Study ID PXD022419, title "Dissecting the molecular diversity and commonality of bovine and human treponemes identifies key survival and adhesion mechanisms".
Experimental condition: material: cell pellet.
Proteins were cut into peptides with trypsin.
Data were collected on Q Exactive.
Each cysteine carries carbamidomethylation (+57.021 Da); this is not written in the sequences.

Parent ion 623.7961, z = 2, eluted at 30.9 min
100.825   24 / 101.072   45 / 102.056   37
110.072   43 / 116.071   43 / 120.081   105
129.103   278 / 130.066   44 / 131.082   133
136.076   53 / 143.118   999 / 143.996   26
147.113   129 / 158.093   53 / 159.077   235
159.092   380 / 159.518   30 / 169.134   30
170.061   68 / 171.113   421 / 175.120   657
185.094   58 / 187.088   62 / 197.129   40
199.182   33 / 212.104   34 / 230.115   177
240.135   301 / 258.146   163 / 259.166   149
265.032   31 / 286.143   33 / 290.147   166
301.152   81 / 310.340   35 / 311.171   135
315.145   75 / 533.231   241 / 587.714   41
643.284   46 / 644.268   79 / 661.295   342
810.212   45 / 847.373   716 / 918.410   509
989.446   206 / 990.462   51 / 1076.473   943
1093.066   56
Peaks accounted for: 175.120 [y1]; 290.147 [y2]; 533.231 [y4]; 661.295 [y5]; 847.373 [y6]; 918.410 [y7]; 989.446 [y8]; 1076.473 [y9]; 171.113 [b2]; 258.146 [b3]; 158.093 [y1-NH3]; 643.284 [y5-H2O]; 644.268 [y5-NH3]; 240.135 [b3-H2O]; 311.171 [b4-H2O]; 143.118 [a2]; 131.082 [internal SA-CO]; 159.077 [internal SA]; 212.104 [internal SAA-H2O]; 230.115 [internal SAA]; 315.145 [internal WQ]; 101.072 [imm Q]; 102.056 [imm E]; 159.092 [imm W]
Candidate sequences:
#1 AVSAAWQNEDR - almost certain
Mods: none; Precursor mass error: +3.1 ppm; Explained intensity: 82%; Bond coverage: 8 of 10; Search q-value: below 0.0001; Protein match: Polysaccharide deacetylase (FUT82_07660, A0A0B7GVR5); Neutral mass: 1245.578 Da